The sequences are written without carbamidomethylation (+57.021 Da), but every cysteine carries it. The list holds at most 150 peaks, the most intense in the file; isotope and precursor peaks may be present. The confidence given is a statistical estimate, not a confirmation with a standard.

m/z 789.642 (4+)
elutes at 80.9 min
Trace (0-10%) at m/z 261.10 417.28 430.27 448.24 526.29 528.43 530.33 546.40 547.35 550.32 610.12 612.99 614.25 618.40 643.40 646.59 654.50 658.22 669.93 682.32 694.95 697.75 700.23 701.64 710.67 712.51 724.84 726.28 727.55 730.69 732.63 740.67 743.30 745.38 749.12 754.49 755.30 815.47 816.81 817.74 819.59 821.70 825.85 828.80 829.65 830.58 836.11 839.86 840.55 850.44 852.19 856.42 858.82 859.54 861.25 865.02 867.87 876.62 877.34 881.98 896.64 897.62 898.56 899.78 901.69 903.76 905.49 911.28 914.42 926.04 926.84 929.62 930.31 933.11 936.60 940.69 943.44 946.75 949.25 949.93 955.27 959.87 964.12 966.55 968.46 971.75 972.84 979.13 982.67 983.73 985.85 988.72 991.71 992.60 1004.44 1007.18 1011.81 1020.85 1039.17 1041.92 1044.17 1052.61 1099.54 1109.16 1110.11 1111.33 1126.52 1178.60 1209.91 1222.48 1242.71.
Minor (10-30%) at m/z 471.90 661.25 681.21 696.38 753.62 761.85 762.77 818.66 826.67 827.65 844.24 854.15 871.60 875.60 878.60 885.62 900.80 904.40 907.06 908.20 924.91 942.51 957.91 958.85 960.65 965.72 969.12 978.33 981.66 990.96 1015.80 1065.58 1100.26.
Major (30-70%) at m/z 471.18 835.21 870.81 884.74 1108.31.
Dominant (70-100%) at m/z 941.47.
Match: FISVVPSNFIGHLSGLVFN[Deamidated]GQPYMDQCK 0.50; FISVVPSN[Deamidated]FIGHLSGLVFNGQPYMDQCK 0.15; something unlisted 0.35
Same sequence; the site is what is uncertain.
Precursor neutral mass: 3154.539 Da
Fragment matches (top candidate):
  261.10 b2
  471.18 y7^2
  546.40 b5
  550.32 y4
  643.40 b6
  681.21 y5
  682.32 y5 13C
  694.95 y11^2
  835.21 b16^2
  844.24 y6
  870.81 y23^3
  875.60 b17-18^2
  884.74 b17^2
  929.62 y16^2
  941.47 y7
  942.51 y7 13C
  957.91 b18^2
  1015.80 b19^2
  1108.31 b21^2
  1126.52 y9

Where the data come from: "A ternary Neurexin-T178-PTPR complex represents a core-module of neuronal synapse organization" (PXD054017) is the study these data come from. Species in the dataset: Mus musculus and Rattus norvegicus. Sample conditions: material: brain membrane fraction; treatment: affinity purification with anti-NRX1-3; method: Orbitrap Elite, CID top10. The sample was digested using trypsin. The method of fragmentation was CID. Fragments were measured at unit resolution, so match them within 0.5 m/z.